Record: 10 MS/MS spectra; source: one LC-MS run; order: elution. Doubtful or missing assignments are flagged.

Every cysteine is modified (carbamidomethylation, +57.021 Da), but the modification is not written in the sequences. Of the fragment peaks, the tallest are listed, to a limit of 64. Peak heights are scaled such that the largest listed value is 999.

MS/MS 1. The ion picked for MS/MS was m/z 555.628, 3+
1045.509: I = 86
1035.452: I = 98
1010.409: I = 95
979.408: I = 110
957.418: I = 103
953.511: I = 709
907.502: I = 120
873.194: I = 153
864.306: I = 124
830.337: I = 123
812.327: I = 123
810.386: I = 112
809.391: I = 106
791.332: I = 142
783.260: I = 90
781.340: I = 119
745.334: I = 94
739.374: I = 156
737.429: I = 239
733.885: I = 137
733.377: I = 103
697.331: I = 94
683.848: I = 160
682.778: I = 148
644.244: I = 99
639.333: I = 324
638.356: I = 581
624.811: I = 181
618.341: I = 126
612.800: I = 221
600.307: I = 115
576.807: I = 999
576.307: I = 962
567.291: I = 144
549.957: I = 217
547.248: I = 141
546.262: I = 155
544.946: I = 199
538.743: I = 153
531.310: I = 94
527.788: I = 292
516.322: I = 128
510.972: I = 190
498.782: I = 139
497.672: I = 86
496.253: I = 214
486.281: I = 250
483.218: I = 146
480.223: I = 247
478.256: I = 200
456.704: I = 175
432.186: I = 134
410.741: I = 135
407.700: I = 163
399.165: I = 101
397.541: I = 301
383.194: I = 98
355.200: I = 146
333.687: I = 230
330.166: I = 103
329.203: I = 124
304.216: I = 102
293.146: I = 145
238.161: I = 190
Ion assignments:
y(5)	638.356
y(6) +V	737.429
y(8) +N[+0.9840]T	953.511
y(9)++ +T	527.788
y(10)++ +P	576.307
y(12)++ +TN	683.848
y(13)++ +V	733.377
y(7)-H2O++	410.741
y(10)-H2O++	567.291
y(11)-NH3++	624.811
b(4)-NH3	383.194
b(5)-H2O	496.253
b(8)-H2O	809.391
precursor-NH3+++	549.957
y(10)++ M+1	576.807
y(13)++ M+1	733.885
Proposed peptide: QAVTNPTN[+0.9840]TVYATKR
Probability: 95%
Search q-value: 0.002
Residues whose order the peaks leave open: Q1-A2, T4-N5, N8-T9, Y11-R15

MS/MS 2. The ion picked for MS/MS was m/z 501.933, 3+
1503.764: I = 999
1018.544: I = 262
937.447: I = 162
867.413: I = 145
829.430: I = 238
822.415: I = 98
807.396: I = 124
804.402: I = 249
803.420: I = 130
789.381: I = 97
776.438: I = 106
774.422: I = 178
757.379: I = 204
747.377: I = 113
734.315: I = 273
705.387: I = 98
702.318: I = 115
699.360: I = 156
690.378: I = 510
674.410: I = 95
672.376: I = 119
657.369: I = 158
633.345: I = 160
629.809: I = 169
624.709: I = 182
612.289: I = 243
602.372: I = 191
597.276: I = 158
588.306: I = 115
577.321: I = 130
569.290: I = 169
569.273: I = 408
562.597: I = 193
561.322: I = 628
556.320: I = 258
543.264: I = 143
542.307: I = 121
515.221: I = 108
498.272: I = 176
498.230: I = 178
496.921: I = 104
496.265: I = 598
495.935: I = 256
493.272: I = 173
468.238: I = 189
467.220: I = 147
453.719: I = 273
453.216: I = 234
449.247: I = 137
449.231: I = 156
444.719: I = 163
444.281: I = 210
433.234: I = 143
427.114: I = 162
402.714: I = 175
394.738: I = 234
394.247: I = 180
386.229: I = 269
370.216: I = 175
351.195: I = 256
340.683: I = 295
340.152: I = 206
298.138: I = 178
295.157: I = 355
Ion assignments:
y(5)	561.322
y(6) +Q[+0.9840]	690.378
y(7) +N	804.402
y(7)++	402.714
y(9) +TL	1018.544
b(11)++	629.809
y(11)-H2O++	633.345
b(4)-H2O	468.238
b(5)-H2O	569.290
precursor-H2O+++	495.935
precursor-NH3+++	496.265
Proposed peptide: GYKHTLNQ[+0.9840]IDSVK
Probability: 35%
Alternative assignments: GYKHTLN[+0.9840]QIDSVK (15%)
The peaks do not settle the modification site.

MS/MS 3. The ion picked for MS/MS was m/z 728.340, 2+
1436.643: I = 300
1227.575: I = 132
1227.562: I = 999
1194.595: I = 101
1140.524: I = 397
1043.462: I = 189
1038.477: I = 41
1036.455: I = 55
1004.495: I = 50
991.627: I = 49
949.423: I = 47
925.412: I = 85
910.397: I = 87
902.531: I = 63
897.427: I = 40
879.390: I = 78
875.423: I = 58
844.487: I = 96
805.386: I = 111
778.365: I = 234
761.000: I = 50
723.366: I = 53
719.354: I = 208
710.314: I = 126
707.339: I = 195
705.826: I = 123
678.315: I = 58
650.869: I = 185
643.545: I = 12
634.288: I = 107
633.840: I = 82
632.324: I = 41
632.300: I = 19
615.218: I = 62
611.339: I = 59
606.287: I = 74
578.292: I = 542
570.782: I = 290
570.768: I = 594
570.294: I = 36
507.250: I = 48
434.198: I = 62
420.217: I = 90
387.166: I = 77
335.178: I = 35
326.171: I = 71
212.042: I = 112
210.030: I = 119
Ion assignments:
y(4)	420.217
y(5) +S	507.250
y(6) +A	578.292
y(7) +E	707.339
y(8) +A	778.365
y(9) +P	875.423
y(11) +D[-18.0106]A	1043.462
y(12) +P	1140.524
y(12)++	570.768
y(13) +S	1227.562
b(7)	678.315
b(10) +AEA	949.423
b(11) +S	1036.455
Proposed peptide: DLSPD[-18.0106]APAEASTSGR
Probability: 85%
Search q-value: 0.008
Residues whose order the peaks leave open: D1-L2, D5-A6, T12-R15

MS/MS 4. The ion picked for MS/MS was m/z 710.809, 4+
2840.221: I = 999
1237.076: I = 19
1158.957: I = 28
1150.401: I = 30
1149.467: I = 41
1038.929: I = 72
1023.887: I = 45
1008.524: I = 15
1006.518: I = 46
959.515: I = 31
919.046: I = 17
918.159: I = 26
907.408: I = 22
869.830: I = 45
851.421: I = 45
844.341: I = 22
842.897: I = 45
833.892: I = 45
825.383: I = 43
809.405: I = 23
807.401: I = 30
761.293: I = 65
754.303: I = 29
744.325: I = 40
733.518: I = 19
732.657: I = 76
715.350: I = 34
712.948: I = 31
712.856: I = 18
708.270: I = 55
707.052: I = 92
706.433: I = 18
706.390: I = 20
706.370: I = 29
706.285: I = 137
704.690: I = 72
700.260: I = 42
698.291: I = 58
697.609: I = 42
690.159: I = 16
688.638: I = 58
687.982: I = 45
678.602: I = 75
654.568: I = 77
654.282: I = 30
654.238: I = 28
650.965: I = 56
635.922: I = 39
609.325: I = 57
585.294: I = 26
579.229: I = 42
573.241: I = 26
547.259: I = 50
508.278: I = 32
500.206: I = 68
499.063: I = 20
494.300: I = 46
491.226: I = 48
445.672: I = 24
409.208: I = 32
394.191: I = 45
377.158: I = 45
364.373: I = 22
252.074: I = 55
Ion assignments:
y(3) +FDK	409.208
y(4) +V	508.278
y(5) +T	609.325
y(6) +P	706.370
y(9) +AQT	1006.518
y(15)++	842.897
y(16)++ +E	907.408
y(17)+++ +H	650.965
b(5)	394.191
b(8) +HDD	761.293
b(9)++ +E	445.672
b(18)+++	635.922
b(19)+++ +Q	678.602
y(15)-H2O++	833.892
precursor	2840.221
Proposed peptide: GAGAHHDDEHEEEEHGPAQTPTVFDK
Probability: 90%
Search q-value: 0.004
Residues whose order the peaks leave open: G1-H5, H6-D8, E12-P17, F24-K26

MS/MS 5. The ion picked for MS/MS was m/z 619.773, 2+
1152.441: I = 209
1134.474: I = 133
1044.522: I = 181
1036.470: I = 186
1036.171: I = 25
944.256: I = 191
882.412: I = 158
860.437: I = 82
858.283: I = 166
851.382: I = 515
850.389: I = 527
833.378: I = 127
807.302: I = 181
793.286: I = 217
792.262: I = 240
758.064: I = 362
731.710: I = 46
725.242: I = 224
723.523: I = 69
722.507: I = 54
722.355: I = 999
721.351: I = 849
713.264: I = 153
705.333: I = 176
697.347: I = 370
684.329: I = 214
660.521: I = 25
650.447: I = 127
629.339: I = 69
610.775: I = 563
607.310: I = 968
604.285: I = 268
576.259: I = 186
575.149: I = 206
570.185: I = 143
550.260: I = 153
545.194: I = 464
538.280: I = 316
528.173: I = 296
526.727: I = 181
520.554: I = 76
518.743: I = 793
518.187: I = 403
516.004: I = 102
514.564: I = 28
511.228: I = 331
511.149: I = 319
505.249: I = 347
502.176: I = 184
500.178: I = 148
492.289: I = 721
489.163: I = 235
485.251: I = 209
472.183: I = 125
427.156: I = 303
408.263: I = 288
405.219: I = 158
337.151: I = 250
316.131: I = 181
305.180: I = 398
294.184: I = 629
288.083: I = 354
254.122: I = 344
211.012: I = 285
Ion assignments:
y(2) +FK	294.184
y(4) +PT	492.289
y(5) +D	607.310
y(6) +N	721.351
y(7) +E	850.389
y(8) +W	1036.470
y(8)++	518.743
y(9)++ +D	576.259
b(4)	518.187
y(7)-NH3	833.378
y(9)-NH3	1134.474
b(4)-H2O	500.178
precursor-H2O++	610.775
Proposed peptide: SDWENDPTFK
Probability: 99%
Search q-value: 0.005
Residues whose order the peaks leave open: P7-T8, F9-K10

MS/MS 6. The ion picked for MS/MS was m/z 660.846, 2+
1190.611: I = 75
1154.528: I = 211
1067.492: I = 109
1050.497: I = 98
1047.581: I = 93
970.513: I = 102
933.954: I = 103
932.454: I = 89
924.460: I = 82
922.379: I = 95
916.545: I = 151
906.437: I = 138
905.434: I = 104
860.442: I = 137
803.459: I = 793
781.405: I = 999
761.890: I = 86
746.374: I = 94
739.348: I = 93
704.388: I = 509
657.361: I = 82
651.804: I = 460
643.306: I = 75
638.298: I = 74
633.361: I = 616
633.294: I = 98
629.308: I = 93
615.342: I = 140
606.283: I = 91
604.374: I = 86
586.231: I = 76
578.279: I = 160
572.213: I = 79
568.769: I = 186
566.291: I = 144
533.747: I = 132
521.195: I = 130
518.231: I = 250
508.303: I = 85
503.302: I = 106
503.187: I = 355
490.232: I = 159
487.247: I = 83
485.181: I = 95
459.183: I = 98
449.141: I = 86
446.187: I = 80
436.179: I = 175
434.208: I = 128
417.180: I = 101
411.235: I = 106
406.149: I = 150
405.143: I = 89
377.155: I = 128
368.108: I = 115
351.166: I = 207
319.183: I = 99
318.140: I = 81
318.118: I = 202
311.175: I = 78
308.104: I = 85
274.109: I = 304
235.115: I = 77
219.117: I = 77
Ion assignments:
y(6)	633.361
y(7) +A	704.388
y(8) +V	803.459
y(9) +I	916.545
y(10) +M	1047.581
b(4)	405.143
b(5) +I	518.231
y(6)-H2O	615.342
a(5)	490.232
Proposed peptide: SDAMIVAGTLTNK
Probability: 90%
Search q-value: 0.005
Residues whose order the peaks leave open: S1-A3, G8-K13

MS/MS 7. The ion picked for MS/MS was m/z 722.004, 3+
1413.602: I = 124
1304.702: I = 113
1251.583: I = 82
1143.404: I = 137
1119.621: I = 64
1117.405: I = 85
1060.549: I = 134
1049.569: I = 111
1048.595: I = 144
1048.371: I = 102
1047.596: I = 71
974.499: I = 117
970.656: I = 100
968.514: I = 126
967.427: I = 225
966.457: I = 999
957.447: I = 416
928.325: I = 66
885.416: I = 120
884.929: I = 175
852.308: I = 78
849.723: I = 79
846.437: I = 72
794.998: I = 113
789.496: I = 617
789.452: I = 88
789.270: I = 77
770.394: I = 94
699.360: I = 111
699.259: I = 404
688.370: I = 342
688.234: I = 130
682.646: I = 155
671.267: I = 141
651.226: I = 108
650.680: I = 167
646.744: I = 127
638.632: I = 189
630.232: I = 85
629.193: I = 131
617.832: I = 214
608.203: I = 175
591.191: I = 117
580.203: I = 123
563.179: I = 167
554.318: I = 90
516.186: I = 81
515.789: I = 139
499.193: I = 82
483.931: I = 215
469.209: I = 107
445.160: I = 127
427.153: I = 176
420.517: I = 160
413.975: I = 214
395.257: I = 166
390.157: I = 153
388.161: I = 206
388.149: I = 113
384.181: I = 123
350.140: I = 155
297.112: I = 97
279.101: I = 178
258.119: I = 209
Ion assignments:
y(6)	789.496
y(6)++	395.257
y(8) +EE	1047.596
y(11) +AN[+0.9840]A	1304.702
y(12)++ +A	688.370
y(15)++ +DDY	884.929
y(16)++ +Y	966.457
b(6)	789.270
b(10)	1117.405
y(8)-NH3++	515.789
y(16)-H2O++	957.447
b(5)-H2O	608.203
internal DYA	350.140
internal N[+0.9840]AEE	445.160
Proposed peptide: TMYDDYAAN[+0.9840]AEEPIIYKR
Probability: 65%

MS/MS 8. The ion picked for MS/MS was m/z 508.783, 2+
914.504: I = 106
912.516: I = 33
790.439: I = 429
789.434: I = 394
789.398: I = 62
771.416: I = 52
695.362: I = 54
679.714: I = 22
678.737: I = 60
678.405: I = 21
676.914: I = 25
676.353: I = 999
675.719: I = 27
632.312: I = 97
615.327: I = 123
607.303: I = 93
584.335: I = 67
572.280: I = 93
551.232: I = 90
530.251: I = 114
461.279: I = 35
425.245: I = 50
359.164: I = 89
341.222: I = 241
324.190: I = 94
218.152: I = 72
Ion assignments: nothing assigned
Proposed peptide: unidentified

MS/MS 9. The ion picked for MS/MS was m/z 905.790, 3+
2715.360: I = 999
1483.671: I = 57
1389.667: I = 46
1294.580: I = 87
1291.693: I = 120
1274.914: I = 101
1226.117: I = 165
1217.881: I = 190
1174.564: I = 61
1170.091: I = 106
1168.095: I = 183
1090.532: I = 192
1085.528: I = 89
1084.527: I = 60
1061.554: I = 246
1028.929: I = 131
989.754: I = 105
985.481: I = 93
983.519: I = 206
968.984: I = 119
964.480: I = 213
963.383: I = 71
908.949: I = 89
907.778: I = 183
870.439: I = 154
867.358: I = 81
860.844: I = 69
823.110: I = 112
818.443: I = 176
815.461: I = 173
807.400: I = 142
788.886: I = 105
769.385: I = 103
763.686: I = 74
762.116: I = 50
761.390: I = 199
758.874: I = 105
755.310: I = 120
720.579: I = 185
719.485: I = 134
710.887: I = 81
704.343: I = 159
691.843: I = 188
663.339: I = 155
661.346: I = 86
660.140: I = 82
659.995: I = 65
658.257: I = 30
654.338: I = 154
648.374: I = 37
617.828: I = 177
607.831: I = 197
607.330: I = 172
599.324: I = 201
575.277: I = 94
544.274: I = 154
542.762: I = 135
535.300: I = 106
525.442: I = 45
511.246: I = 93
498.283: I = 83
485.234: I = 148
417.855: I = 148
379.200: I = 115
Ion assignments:
y(3) +TMK	379.200
y(5) +GV	535.300
y(7) +YA	769.385
y(8) +T	870.439
y(9) +I	983.519
y(13)	1389.667
y(22)++	1168.095
b(7)	761.390
b(10) +PPE	1084.527
b(10)++	542.762
b(12)++ +LQ	663.339
b(13)++ +G	691.843
b(20)++	1090.532
y(15)-NH3++	807.400
y(18)-NH3++	968.984
b(12)-H2O++	654.338
b(18)-H2O++	964.480
b(10) M+1	1085.528
Proposed peptide: TYN[+0.9840]GKPVPPELQGADYITYAGVTMK with an M+1 precursor
Probability: 90%
Residues whose order the peaks leave open: T1-N3, G4-V7, P8-E10, L11-Q12, A14-Y16, Y19-A20, G21-V22, T23-K25

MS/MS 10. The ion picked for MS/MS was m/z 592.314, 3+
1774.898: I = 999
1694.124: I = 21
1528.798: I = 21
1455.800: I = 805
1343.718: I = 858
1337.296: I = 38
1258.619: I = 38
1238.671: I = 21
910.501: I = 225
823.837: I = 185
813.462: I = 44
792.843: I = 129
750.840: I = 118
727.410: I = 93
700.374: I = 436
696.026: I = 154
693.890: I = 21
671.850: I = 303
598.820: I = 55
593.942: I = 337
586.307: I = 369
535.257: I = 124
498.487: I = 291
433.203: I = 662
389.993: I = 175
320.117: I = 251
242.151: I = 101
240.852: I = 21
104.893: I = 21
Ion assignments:
y(6)	700.374
y(7) +I	813.462
y(8) +P	910.501
y(12)++	671.850
y(13) +L	1455.800
b(4)	433.203
precursor-H2O+++	586.307
precursor	1774.898
Proposed peptide: N[+0.9840]GFLFGEVPIN[+0.9840]GQPRK
Probability: 40%
Alternative assignments: N[+0.9840]GFLFGEVPINGQ[+0.9840]PRK (5%)
The peaks do not settle the modification site.

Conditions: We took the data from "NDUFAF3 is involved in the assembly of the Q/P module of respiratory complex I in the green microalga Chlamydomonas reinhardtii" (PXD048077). The sample was taken from Chlamydomonas reinhardtii. The study asks how mitochondrial complex I, including the ferredoxin bridge and carbonic anhydrase domain, is assembled in Chlamydomonas reinhardtii, focusing on the assembly factor NDUFAF3. Mitochondria from a strain with C-terminally 3xFLAG-tagged NDUFAF3 were used for anti-FLAG immunoprecipitations, compared with wild-type mitochondria. Protein G immunoprecipitations with or without TYKY antibodies were also run, and interacting proteins were identified by mass spectrometry. Sample details: material: purified mitochondria; extract: immunoprecipitation eluate. Protein cleavage by trypsin. Acquisition instrument: Q Exactive.